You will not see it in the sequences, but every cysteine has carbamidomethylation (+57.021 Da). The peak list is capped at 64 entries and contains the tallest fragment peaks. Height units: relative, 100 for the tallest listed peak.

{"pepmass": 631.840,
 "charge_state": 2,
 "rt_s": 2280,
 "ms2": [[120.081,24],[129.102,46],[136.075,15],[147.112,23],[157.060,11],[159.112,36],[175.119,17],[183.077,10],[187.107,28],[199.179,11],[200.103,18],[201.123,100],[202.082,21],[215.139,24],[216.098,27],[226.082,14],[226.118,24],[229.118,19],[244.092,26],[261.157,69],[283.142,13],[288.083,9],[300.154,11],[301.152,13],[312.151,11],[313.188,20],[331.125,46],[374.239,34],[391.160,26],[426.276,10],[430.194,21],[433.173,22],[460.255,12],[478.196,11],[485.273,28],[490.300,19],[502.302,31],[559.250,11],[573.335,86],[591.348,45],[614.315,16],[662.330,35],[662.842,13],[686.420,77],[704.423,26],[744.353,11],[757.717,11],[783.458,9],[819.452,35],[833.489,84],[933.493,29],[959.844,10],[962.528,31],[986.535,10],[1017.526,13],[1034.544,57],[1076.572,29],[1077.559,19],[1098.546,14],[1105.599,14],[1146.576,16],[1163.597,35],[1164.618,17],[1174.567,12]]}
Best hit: VSNEFLAQLNK (prob. 99%)
Modified residues: none; Formula: C56H91N15O18; Calculated mass: 1261.6667 Da; Explained intensity: 59%; Bond coverage: 10 of 10; Protein match: Inner nuclear membrane protein HEH2 (HEH2, Q03281); Residues: 191-201; Organism: Saccharomyces cerevisiae; Order taken from the database: none
Peak labels: 120.081 (immonium F); 129.102 (y1-H2O); 147.112 (y1); 159.112 (a2); 187.107 (b2); 200.103 (int AQ); 202.082 (int SN); 216.098 (int NE-CO); 226.082 (int NE-H2O); 244.092 (int NE); 261.157 (y2); 283.142 (b3-H2O); 301.152 (b3); 313.188 (int LAQ); 331.125 (int SNE); 374.239 (y3); 391.160 (int NEF); 430.194 (b4); 460.255 (int FLAQ); 478.196 (int SNEF); 485.273 (y4-NH3); 502.302 (y4); 559.250 (b5-H2O); 573.335 (y5); 686.420 (y6); 744.353 (b7-NH3); 833.489 (y7); 962.528 (y8); 1076.572 (y9); 1098.546 (b10-H2O); 1146.576 (y10-NH3); 1163.597 (y10)

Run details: The analysed material came from Saccharomyces cerevisiae. Experimental condition: method: Orbitrap Fusion Lumos, C-terminal FLAG tag dataset. Proteins were proteolysed with trypsin.